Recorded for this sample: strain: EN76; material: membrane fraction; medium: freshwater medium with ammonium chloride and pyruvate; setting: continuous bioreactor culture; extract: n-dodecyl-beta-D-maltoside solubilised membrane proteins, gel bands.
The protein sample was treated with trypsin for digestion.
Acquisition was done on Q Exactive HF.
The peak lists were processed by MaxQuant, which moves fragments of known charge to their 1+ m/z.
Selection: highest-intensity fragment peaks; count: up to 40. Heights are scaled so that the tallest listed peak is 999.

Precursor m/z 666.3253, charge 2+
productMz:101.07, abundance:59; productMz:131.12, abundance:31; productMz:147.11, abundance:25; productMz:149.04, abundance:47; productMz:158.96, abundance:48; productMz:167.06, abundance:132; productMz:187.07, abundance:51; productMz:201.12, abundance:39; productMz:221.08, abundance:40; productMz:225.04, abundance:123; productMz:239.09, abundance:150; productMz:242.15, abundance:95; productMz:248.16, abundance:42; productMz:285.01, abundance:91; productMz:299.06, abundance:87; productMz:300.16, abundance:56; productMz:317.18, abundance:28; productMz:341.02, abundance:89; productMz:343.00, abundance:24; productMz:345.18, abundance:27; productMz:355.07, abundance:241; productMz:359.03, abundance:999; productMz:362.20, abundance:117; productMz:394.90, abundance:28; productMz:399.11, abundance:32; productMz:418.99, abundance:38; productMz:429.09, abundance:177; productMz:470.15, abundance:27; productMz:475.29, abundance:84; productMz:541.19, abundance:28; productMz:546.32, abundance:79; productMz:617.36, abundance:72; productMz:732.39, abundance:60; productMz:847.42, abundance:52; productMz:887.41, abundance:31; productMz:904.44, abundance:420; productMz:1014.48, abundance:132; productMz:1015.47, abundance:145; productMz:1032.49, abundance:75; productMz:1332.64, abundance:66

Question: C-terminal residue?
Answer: The residue is lysine (K).

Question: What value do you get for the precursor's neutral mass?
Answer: Mass (neutral) 1330.636 Da, computed as (m/z − 1.00728) × 2.

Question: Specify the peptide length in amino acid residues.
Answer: Residue count: 13.

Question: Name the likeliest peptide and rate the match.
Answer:
  ADIQGDDAALNTK, probability 0.99

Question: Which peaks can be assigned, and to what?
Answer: 147.11 y1 | 248.16 y2 | 362.20 y3 | 475.29 y4 | 546.32 y5 | 617.36 y6 | 732.39 y7 | 847.42 y8 | 904.44 y9 | 1032.49 y10 | 187.07 b2 | 300.16 b3 | 345.18 y3-NH3 | 887.41 y9-NH3 | 1014.48 y10-H2O | 1015.47 y10-NH3 | 101.07 imm. Q

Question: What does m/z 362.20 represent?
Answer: At m/z 362.20: y3, corresponding to the last 3 residues (NTK), charge 1+.

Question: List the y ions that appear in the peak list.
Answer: y1, y2, y3, y4, y5, y6, y7, y8, y9 and y10.

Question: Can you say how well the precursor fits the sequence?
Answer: That is an error of -0.3 ppm, since the calculated m/z is 666.3255.